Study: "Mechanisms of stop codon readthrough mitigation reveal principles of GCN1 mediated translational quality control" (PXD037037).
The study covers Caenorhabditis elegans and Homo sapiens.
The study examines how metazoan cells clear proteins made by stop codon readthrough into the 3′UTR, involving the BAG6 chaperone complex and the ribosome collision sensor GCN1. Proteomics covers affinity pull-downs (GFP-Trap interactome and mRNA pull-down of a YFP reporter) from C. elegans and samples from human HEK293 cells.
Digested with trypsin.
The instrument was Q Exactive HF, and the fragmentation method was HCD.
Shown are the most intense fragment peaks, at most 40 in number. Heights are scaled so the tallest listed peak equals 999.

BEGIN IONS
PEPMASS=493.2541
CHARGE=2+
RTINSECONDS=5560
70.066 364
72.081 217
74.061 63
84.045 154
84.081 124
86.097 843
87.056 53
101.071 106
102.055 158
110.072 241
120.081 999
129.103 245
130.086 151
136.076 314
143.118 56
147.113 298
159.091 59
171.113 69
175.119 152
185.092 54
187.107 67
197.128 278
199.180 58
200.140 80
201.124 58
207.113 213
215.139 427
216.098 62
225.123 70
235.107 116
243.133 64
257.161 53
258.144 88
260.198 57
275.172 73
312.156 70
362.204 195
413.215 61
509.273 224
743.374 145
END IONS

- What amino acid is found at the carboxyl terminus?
  Residue: lysine (K).

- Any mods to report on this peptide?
  Negative.

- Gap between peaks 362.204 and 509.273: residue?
  The difference is 147.069, which corresponds to phenylalanine (F), residue mass 147.068.

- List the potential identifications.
  1. ELSFFSQK, confident, 99%

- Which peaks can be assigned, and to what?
  147.11 [y1], 275.17 [y2], 362.20 [y3], 509.27 [y4], 743.37 [y6], 243.13 [b2], 129.10 [y1-H2O], 130.09 [y1-NH3], 257.16 [y2-H2O], 258.14 [y2-NH3], 225.12 [b2-H2O], 312.16 [b3-H2O], 102.06 [a1], 215.14 [a2], 201.12 [int(LS)], 207.11 [int(SF-CO)], 216.10 [int(SQ)], 235.11 [int(SF)], 84.05 [immonium E-H2O], 84.08 [immonium K-NH3], 86.10 [immonium L/I], 101.07 [immonium Q], 120.08 [immonium F]